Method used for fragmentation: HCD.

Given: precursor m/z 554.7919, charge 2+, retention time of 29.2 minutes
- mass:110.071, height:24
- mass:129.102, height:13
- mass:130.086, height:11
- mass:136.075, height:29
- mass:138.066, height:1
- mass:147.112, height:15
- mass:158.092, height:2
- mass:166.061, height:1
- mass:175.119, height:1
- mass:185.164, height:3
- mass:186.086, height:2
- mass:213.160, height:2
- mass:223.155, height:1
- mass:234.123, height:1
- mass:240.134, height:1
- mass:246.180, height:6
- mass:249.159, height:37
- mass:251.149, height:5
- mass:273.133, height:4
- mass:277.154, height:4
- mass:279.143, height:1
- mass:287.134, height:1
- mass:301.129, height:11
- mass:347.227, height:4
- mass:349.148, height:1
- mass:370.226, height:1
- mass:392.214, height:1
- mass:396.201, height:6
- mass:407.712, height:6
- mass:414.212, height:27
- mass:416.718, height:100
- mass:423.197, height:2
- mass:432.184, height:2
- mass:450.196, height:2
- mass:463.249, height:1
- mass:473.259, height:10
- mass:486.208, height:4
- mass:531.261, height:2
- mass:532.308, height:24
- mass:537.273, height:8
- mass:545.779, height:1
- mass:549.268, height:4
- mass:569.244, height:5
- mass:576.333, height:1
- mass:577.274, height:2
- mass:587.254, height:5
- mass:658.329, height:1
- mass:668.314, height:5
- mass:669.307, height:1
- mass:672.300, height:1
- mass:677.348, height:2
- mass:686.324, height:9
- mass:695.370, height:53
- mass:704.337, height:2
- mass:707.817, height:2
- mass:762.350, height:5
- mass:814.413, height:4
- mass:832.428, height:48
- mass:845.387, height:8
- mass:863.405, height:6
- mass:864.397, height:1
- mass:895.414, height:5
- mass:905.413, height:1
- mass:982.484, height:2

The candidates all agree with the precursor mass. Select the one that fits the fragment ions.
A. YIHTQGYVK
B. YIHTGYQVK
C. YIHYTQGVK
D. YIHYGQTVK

D, YIHYGQTVK. Matched b and y ion counts: 9 for A, 9 for B, 11 for C and 13 for D.

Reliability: very high
Marked peaks: 147.112 y1 | 246.180 y2 | 347.227 y3 | 532.308 y5 | 695.370 y6 | 832.428 y7 | 416.718 y7 2+ | 473.259 y8 2+ | 277.154 b2 | 414.212 b3 | 577.274 b4 | 762.350 b6 | 863.405 b7 | 129.102 y1-H2O | 130.086 y1-NH3 | 814.413 y7-H2O | 407.712 y7-H2O 2+ | 396.201 b3-H2O | 845.387 b7-H2O | 423.197 b7-H2O 2+ | 249.159 a2 | 158.092 GQ-CO internal | 186.086 GQ internal | 223.155 IH-CO internal | 251.149 IH internal | 273.133 HY-CO internal | 287.134 GQT internal | 301.129 HY internal | 349.148 YGQ internal | 450.196 YGQT internal | 486.208 HYGQ internal | 110.071 H immonium | 136.075 Y immonium